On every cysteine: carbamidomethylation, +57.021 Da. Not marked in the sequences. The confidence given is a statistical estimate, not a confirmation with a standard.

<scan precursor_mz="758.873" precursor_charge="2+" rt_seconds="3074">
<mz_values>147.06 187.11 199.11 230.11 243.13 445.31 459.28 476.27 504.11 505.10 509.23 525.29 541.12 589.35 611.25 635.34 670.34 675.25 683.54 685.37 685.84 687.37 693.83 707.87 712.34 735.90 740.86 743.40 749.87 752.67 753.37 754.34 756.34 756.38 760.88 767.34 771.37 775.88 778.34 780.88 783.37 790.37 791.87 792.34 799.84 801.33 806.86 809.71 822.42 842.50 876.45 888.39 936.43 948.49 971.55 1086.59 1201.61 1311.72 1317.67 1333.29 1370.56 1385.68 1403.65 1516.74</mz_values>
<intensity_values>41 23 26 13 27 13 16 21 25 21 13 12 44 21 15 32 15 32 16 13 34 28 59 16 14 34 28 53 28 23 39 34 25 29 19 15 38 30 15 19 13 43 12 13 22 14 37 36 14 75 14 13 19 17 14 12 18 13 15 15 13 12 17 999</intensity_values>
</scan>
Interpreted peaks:
- y4, 476.27
- y5, 589.35
- b6, 675.25
- parent-H2O^2, 749.87
- y8, 842.50
- y9, 971.55
- y11, 1201.61
- y13, 1403.65
- parent, 1516.74
Call: LSDDDEPGVITLDK
ID confidence: 0.90
Mods: none | Chemical formula: C64H105N15O27 | Theoretical neutral mass: 1515.7304 Da | Intensity explained: 49% | Cleavages seen: 6 of 13 | Precursor neutral mass: 1515.731 Da | Residues whose order the peaks leave open: S2-D3, P7-V9, T11-K14

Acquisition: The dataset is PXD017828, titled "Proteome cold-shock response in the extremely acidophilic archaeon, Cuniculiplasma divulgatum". The sample derives from Cuniculiplasma divulgatum. Experimental condition: strain: S5 (JCM 30642T); material: cells; medium: modified DSMZ medium 88. The peptides result from digestion with trypsin.